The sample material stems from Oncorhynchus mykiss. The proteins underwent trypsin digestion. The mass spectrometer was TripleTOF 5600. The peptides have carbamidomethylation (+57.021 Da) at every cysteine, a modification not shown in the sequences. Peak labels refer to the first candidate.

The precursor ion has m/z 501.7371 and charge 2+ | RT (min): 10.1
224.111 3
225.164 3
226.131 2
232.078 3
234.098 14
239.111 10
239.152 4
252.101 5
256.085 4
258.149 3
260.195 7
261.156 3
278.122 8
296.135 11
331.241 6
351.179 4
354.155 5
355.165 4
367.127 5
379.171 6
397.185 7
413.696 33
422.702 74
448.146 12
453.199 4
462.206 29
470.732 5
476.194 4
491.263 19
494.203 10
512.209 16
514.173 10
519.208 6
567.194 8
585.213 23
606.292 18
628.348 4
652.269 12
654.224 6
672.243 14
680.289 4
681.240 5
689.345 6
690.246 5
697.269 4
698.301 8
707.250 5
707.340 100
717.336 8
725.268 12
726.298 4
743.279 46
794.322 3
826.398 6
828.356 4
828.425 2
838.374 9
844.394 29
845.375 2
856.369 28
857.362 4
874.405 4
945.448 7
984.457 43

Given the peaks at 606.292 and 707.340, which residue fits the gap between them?
Between the peaks lies a gap of 101.048, matching threonine (T), for which the residue mass is 101.048.

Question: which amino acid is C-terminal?
Lysine, i.e. K.

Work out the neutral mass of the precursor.
1001.460 Da = 2 × (m/z − 1.00728).

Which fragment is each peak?
260.195: y2 +IK | 331.241: y3 +A | 491.263: y4 +C | 606.292: y5 +D | 707.340: y6 +T | 844.394: y7 +H | 422.702: y7(2+) | 945.448: y8 +T | 296.135: b3 +GTH | 397.185: b4 +T | 512.209: b5 +D | 672.243: b6 +C | 743.279: b7 +A | 856.369: b8 +I | 826.398: y7-H2O | 413.696: y7-H2O(2+) | 278.122: b3-H2O | 379.171: b4-H2O | 494.203: b5-H2O | 654.224: b6-H2O | 725.268: b7-H2O | 448.146: int. TDCA | 514.173: int. HTDC

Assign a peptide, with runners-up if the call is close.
{"GTHTDCAIK": "99%"}